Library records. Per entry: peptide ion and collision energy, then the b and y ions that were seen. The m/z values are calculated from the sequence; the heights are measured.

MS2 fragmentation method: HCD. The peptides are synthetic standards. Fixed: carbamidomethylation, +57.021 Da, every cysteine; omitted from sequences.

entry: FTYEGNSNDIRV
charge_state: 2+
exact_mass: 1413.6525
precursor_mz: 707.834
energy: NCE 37
mz_array: [249.123, 274.187, 387.271, 502.298, 616.341, 703.373, 817.416, 874.438, 1003.480, 1166.544, 1267.591]
intensity_array: [21, 17, 93, 6, 8, 20, 15, 100, 62, 43, 8]
assignment: ["b(2)", "y(2)", "y(3)", "y(4)", "y(5)", "y(6)", "y(7)", "y(8)", "y(9)", "y(10)", "y(11)"]

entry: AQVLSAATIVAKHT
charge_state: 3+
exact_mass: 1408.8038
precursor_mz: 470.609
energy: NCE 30
mz_array: [120.066, 200.103, 257.124, 278.166, 299.171, 334.708, 385.219, 412.255, 420.751, 456.257, 499.785, 555.325, 556.327, 570.325, 605.861, 641.362, 668.409, 769.457, 840.494, 911.531, 998.563, 1111.647]
intensity_array: [18, 100, 25, 4, 16, 3, 13, 2, 10, 32, 40, 34, 38, 2, 25, 2, 17, 21, 16, 8, 26, 2]
assignment: ["y(1)", "b(2)", "y(2)", "y(5)²⁺", "b(3)", "y(6)²⁺", "y(3)", "b(4)", "y(8)²⁺", "y(4)", "y(10)²⁺", "y(5)", "y(11)²⁺", "b(6)", "y(12)²⁺", "b(7)", "y(6)", "y(7)", "y(8)", "y(9)", "y(10)", "y(11)"]

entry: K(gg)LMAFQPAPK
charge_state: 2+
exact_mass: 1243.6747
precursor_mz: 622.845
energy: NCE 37
mz_array: [147.113, 244.166, 315.203, 356.229, 412.255, 487.270, 540.314, 558.307, 687.382, 705.375, 758.420, 833.434, 889.460, 1001.524, 1002.544]
intensity_array: [15, 100, 9, 11, 90, 14, 5, 12, 13, 12, 24, 13, 60, 3, 19]
assignment: ["y(1)", "y(2)", "y(3)", "b(2)", "y(4)", "b(3)", "y(5)", "b(4)", "y(6)", "b(5)", "y(7)", "b(6)", "y(8)", "b(8)", "y(9)"]

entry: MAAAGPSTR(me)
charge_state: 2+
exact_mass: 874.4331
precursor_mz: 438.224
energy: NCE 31
mz_array: [189.135, 203.085, 237.637, 266.148, 274.122, 301.666, 345.159, 377.214, 474.267, 531.289, 602.326, 673.363, 744.400]
intensity_array: [21, 65, 15, 8, 46, 2, 2, 2, 36, 100, 74, 95, 51]
assignment: ["y(1)", "b(2)", "y(4)²⁺", "y(5)²⁺", "b(3)", "y(6)²⁺", "b(4)", "y(3)", "y(4)", "y(5)", "y(6)", "y(7)", "y(8)"]

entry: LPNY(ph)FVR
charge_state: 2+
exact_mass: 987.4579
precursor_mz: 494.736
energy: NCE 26
mz_array: [175.119, 211.144, 389.668, 421.256, 438.194, 664.285, 778.328, 875.381]
intensity_array: [2, 2, 2, 1, 100, 3, 12, 9]
assignment: ["y(1)", "b(2)", "y(5)²⁺", "y(3)", "y(6)²⁺", "y(4)", "y(5)", "y(6)"]

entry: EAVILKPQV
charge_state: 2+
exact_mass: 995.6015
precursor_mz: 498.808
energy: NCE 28
mz_array: [118.086, 201.087, 246.145, 300.155, 343.198, 349.234, 398.768, 413.239, 471.293, 584.377, 697.461, 796.529, 867.566, 879.530]
intensity_array: [6, 50, 2, 26, 100, 13, 3, 5, 56, 99, 73, 24, 1, 2]
assignment: ["y(1)", "b(2)", "y(2)", "b(3)", "y(3)", "y(6)²⁺", "y(7)²⁺", "b(4)", "y(4)", "y(5)", "y(6)", "y(7)", "y(8)", "b(8)"]

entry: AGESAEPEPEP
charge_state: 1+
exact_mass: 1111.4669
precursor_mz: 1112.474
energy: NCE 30
mz_array: [245.113, 258.108, 345.140, 416.178, 471.209, 642.273, 697.304, 768.341, 868.368]
intensity_array: [100, 4, 2, 11, 63, 13, 44, 6, 10]
assignment: ["y(2)", "b(3)", "b(4)", "b(5)", "y(4)", "b(7)", "y(6)", "y(7)", "b(9)"]

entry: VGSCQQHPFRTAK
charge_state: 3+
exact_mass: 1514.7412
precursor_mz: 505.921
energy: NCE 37
mz_array: [147.113, 157.097, 218.150, 319.198, 360.214, 428.743, 475.299, 556.802, 622.367, 636.817, 680.333, 708.844, 719.420, 856.479, 984.537, 1112.596]
intensity_array: [6, 13, 2, 5, 8, 4, 9, 3, 6, 12, 12, 47, 100, 32, 11, 4]
assignment: ["y(1)", "b(2)", "y(2)", "y(3)", "y(6)²⁺", "y(7)²⁺", "y(4)", "y(9)²⁺", "y(5)", "y(10)²⁺", "y(11)²⁺", "y(12)²⁺", "y(6)", "y(7)", "y(8)", "y(9)"]

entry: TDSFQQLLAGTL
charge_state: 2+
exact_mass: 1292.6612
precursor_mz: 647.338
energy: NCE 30
mz_array: [132.102, 217.082, 233.150, 290.171, 304.114, 361.208, 474.292, 579.241, 707.299, 820.384, 933.468, 1004.505]
intensity_array: [94, 100, 95, 45, 52, 23, 38, 23, 41, 85, 30, 18]
assignment: ["y(1)", "b(2)", "y(2)", "y(3)", "b(3)", "y(4)", "y(5)", "b(5)", "b(6)", "b(7)", "b(8)", "b(9)"]

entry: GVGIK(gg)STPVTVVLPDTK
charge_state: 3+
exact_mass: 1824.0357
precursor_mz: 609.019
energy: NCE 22
mz_array: [147.113, 157.097, 214.119, 248.160, 327.203, 336.700, 386.234, 427.740, 436.758, 460.240, 477.274, 527.798, 534.819, 569.341, 573.324, 577.332, 585.342, 626.867, 672.393, 683.409, 749.927, 757.420, 771.461, 834.980, 872.509, 953.541, 971.577, 1054.589, 1068.630, 1153.658, 1252.726, 1256.710]
intensity_array: [2, 10, 5, 11, 10, 4, 9, 7, 14, 52, 7, 14, 30, 13, 55, 16, 4, 17, 100, 5, 18, 22, 39, 30, 60, 30, 5, 13, 10, 9, 4, 2]
assignment: ["y(1)", "b(2)", "b(3)", "y(2)", "b(4)", "y(6)²⁺", "y(7)²⁺", "b(8)²⁺", "y(8)²⁺", "y(4)", "b(9)²⁺", "b(10)²⁺", "y(10)²⁺", "b(5)", "y(5)", "b(11)²⁺", "y(11)²⁺", "b(12)²⁺", "y(6)", "b(13)²⁺", "y(13)²⁺", "b(7)", "y(7)", "y(15)²⁺", "y(8)", "b(9)", "y(9)", "b(10)", "y(10)", "b(11)", "b(12)", "y(12)"]

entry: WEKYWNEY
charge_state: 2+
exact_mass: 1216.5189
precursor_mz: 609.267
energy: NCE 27
mz_array: [182.081, 311.124, 316.129, 425.167, 444.224, 454.208, 518.730, 607.287, 611.246, 774.309, 793.367, 902.404, 907.410, 1031.447, 1036.452]
intensity_array: [100, 9, 23, 10, 5, 5, 14, 20, 5, 5, 15, 44, 21, 29, 22]
assignment: ["y(1)", "y(2)", "b(2)", "y(3)", "b(3)", "b(6)²⁺", "b(7)²⁺", "b(4)", "y(4)", "y(5)", "b(5)", "y(6)", "b(6)", "y(7)", "b(7)"]

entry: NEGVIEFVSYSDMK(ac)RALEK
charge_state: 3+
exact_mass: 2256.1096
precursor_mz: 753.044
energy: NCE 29
mz_array: [147.113, 244.093, 276.155, 301.114, 389.239, 400.183, 616.378, 641.827, 685.343, 734.877, 786.483, 808.411, 872.932, 917.524, 929.474, 979.009, 1007.519, 1032.551, 1119.583, 1282.646, 1369.678, 1468.746]
intensity_array: [12, 61, 7, 48, 3, 16, 3, 3, 18, 21, 2, 41, 57, 8, 100, 16, 72, 7, 13, 9, 20, 6]
assignment: ["y(1)", "b(2)", "y(2)", "b(3)", "y(3)", "b(4)", "y(5)", "y(10)²⁺", "y(11)²⁺", "y(12)²⁺", "y(6)", "y(13)²⁺", "y(14)²⁺", "y(7)", "y(15)²⁺", "y(16)²⁺", "y(17)²⁺", "y(8)", "y(9)", "y(10)", "y(11)", "y(12)"]

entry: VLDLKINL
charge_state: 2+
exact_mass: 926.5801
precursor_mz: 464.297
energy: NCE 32
mz_array: [132.102, 213.160, 246.145, 328.187, 487.324, 600.408, 682.450, 715.435, 828.519]
intensity_array: [38, 45, 11, 20, 45, 45, 11, 100, 37]
assignment: ["y(1)", "b(2)", "y(2)", "b(3)", "y(4)", "y(5)", "b(6)", "y(6)", "y(7)"]